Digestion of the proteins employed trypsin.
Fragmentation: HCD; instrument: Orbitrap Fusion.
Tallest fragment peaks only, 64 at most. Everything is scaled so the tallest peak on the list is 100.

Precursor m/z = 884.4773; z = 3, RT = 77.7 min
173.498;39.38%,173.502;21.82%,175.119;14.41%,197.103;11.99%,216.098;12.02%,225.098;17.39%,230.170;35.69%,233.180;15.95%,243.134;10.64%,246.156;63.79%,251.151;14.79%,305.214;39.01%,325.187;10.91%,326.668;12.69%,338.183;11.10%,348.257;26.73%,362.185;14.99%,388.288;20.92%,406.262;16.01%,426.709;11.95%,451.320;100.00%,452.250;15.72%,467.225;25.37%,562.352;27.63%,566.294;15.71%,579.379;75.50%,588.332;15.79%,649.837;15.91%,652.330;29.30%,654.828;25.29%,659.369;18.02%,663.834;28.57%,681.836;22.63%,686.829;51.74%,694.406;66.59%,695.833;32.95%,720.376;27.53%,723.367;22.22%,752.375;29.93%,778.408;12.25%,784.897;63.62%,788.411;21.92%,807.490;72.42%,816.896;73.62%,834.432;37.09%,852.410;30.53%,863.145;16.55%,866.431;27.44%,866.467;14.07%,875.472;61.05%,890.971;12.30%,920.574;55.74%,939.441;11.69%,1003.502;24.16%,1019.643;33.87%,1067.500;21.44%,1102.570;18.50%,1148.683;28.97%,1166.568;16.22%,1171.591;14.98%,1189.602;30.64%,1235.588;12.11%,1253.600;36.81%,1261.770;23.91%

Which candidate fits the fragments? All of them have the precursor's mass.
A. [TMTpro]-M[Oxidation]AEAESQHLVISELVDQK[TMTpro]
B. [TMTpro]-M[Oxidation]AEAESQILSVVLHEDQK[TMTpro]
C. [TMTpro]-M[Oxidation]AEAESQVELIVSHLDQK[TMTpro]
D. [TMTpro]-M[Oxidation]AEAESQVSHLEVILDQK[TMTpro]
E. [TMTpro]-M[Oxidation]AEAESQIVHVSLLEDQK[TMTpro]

Chosen: D ([TMTpro]-M[Oxidation]AEAESQVSHLEVILDQK[TMTpro]). Counting the matched b and y ions gives 9 for A, 9 for B, 11 for C, 20 for D and 9 for E.

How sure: 0.99
Peak annotations: 451.320 is y1, 579.379 is y2, 816.896 is b12 2+, 807.490 is y4, 694.406 is y3, 920.574 is y5, 686.829 is b10-H2O 2+, 305.214 is cleaved tag, 1253.600 is b9, 1019.643 is y6, 695.833 is b10 2+, 1189.602 is b9-CH4SO, 852.410 is b5, 752.375 is b11 2+, 652.330 is b3, 1148.683 is y7, 562.352 is y2-NH3, 866.431 is b13 2+, 467.225 is int SHLE, 1003.502 is b7-CH4SO, 1261.770 is y8, 723.367 is b4, 788.411 is b5-CH4SO, 1067.500 is b7, 1102.570 is b8-CH4SO, 659.369 is b4-CH4SO, 225.098 is int SH, 863.145 is precursor-CH4SO 3+, 1166.568 is b8, 588.332 is b3-CH4SO, 452.250 is b1, 251.151 is int HL, 1235.588 is b9-H2O, 216.098 is int SQ, 197.103 is int SH-CO, 939.441 is b6, 338.183 is int SHL, 243.134 is int LE